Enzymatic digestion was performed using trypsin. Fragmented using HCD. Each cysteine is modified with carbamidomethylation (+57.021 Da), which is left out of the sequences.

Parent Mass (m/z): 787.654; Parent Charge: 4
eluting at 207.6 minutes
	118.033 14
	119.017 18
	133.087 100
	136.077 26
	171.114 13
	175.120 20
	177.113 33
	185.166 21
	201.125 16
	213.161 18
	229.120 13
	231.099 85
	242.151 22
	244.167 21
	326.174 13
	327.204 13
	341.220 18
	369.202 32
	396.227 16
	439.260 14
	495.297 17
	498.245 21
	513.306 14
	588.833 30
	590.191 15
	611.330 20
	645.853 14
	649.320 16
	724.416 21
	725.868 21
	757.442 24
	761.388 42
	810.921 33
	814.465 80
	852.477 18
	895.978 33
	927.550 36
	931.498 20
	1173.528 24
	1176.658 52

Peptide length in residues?
It contains 30 residues.

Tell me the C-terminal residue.
R, that is, arginine.

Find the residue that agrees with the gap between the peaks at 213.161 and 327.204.
A residue mass of 114.043, that of asparagine (N), matches the observed gap of 114.043.

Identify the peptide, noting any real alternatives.
1) LVNSVAGCADDALAGLVACNPNLQLLQ[Deamidated]GHR | secure, 99%

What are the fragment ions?
VA internal (171.114); y1+ (175.120); a2+ (185.166); b2+ (213.161); LQ internal (242.151); b3+ (327.204); AGLV internal (341.220); y3+ (369.202); b4-H2O+ (396.227); b5-H2O+ (495.297); y4+ (498.245); b5+ (513.306); y10++ (588.833); y5+ (611.330); y11++ (645.853); y6+ (724.416); y12++ (725.868); y13++ (761.388); y14++ (810.921); y7+ (852.477); y16++ (895.978); y17++ (931.498); b12+ (1173.528); y10+ (1176.658)

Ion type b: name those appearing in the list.
b2, b3, b5 and b12.

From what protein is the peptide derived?
Triokinase/FMN cyclase (TKFC, Q3LXA3), residues 6 to 35.

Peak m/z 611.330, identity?
The peak at m/z 611.330 is the ion y5+, which here means the last 5 residues (LQGHR), charge 1+.

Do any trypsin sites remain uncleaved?
Zero.